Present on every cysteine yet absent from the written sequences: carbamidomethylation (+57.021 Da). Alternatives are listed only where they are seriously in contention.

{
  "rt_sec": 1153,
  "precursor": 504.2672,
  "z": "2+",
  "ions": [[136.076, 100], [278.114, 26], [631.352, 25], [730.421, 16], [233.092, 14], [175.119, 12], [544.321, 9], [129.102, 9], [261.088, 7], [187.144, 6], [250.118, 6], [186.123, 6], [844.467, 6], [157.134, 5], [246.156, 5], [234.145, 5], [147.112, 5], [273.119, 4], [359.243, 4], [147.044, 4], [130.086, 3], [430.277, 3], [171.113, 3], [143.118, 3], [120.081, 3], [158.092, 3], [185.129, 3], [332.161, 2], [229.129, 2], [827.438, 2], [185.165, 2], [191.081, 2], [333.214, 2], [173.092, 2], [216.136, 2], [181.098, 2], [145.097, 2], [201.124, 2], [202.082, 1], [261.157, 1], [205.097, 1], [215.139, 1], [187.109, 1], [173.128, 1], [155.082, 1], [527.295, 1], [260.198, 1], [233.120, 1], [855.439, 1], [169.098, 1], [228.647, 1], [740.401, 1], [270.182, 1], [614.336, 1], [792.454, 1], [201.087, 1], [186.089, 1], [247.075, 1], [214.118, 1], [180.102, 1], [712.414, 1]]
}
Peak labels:
immonium Y	136.076
b2	278.114
y6	631.352
y7	730.421
y1	175.119
y5	544.321
b2-NH3	261.088
a2	250.118
int(NV-CO)	186.123
y8	844.467
int(AI-CO)	157.134
y2	246.156
int(SNA)	273.119
y3	359.243
y4	430.277
y1-NH3	158.092
int(AI)	185.129
y2-NH3	229.129
y8-NH3	827.438
int(SN)	202.082
int(VS)	187.109
y5-NH3	527.295
int(VS-H2O)	169.098
int(NA)	186.089
int(NV)	214.118
y7-H2O	712.414
Rank 1: YNVSNAIAR, 99%
Molecular formula: C43H70N14O14; Mass error: +0.3 ppm; Backbone bonds with an ion: 8 of 8; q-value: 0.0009; Residues the ladder does not order: none

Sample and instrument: The digesting enzyme was trypsin. Fragmentation: HCD; instrument: Q Exactive HF.